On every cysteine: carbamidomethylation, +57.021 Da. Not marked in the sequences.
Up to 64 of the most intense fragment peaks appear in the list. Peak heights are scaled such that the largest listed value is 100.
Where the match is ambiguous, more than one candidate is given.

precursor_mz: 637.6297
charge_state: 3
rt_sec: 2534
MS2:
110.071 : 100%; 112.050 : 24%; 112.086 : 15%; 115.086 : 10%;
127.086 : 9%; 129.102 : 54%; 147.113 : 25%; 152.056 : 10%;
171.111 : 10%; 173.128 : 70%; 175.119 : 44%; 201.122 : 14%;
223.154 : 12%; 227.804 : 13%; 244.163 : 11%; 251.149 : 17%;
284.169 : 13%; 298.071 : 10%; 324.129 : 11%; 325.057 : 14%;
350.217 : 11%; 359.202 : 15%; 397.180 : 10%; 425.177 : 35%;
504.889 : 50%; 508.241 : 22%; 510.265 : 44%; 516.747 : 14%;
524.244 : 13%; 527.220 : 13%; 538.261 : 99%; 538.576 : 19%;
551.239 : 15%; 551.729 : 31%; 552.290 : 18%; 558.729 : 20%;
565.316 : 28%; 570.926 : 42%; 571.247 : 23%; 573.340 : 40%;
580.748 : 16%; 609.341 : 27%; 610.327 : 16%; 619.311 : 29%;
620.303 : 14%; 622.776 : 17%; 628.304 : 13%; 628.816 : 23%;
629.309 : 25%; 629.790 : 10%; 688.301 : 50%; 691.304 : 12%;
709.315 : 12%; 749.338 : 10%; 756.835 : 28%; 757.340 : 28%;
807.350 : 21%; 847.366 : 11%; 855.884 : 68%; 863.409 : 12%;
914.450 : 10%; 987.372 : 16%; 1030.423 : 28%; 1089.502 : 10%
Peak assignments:
m/z 175.119: y1
m/z 359.202: y3
m/z 508.241: y8++
m/z 622.776: y10++
m/z 688.301: y11++
m/z 756.835: y12++
m/z 807.350: y13++
m/z 855.884: y14++
m/z 570.926: y14+++
m/z 201.122: b2
m/z 847.366: y14-NH3++
m/z 173.128: a2
m/z 110.071: imm. H
m/z 112.086: imm. R-NH3
m/z 757.340: y12++ M+1
Call: TVPTHMNDQNREEPSR (confidence 99%)
Formula: C76H123N27O29S; Calculated monoisotopic mass: 1909.8701 Da; Precursor mass error: -1.5 ppm; Intensity explained: 35%; Backbone bonds with an ion: 8 of 15; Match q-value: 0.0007; Protein: Alpha-1,2-mannosyltransferase ALG9 (Alg9, Q8VDI9); Observed mass: 1909.867 Da; Order not fixed by the main ion series: T1-V2, N7-D8, Q9-E13, P14-S15

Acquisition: The biological material was derived from Mus musculus. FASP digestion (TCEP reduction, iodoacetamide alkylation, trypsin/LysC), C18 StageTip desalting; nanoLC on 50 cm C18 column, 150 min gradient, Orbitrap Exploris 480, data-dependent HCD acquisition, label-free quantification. Enzymatic digestion was performed using trypsin. MS instrument: Orbitrap Exploris 480 | fragmentation: HCD.